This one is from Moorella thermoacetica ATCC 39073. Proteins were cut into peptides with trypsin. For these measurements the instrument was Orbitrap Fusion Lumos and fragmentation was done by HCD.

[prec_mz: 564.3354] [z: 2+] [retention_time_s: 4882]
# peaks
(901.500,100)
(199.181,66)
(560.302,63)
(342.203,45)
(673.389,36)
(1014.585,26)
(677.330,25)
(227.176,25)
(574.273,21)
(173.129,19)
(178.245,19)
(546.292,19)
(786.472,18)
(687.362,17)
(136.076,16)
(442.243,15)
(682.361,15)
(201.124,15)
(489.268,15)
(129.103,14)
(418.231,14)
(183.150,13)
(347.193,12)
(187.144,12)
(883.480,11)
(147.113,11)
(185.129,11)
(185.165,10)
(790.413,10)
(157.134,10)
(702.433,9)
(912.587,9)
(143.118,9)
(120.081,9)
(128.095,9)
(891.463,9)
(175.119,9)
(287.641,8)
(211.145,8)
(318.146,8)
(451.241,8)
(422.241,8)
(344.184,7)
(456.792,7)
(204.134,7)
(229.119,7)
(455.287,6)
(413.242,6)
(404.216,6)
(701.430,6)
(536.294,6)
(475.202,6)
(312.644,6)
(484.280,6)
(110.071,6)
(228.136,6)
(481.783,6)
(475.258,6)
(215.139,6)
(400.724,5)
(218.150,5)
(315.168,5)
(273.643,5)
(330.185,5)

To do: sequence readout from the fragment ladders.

The precursor ion (m/z 564.3354, charge 2+) has a neutral mass of 1126.656 Da.

y ladder from the C-terminus, baseline water + proton = 19.018:
y1 147.113: +128.095 = K
y3 347.193: +200.080 = a gap that may be A + E (this step gives no order)
y4 418.231: +71.038 = A
y5 489.268: +71.037 = A
y6 560.302: +71.034 = A
y7 673.389: +113.087 = L/I
y8 786.472: +113.083 = L/I
y9 901.500: +115.028 = D
y10 1014.585: +113.085 = L/I
Subtract the last y ion from the whole peptide (MH+): 113.08 = L/I

b ladder, read from the N-terminal end, beginning with a proton (1.007):
b2 227.176: +226.169 = a mass that would fit L/I + L/I
b3 342.203: +115.027 = D
b4 455.287: +113.084 = L/I

That gives LLDLLAAA<gap 200.080>K; these steps do not settle the rest. Each L may be isoleucine.

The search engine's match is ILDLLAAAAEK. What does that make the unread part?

The gap of 200.080 is AE, calculated 200.080.
Total: 1126.660 Da calculated, 1126.656 Da from the precursor.

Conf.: 98%
Peak labels: y1-18 (129.10); y1 (147.11); LA-28 internal (157.13); LA internal (185.13); a2 (199.18); LD-28 internal (201.12); b2 (227.18); LD internal (229.12); b3 (342.20); y3 (347.19); DLLA internal (413.24); y4 (418.23); b4 (455.29); y5 (489.27); y6 (560.30); y7 (673.39); y8 (786.47); y9 (901.50); y10 (1014.59)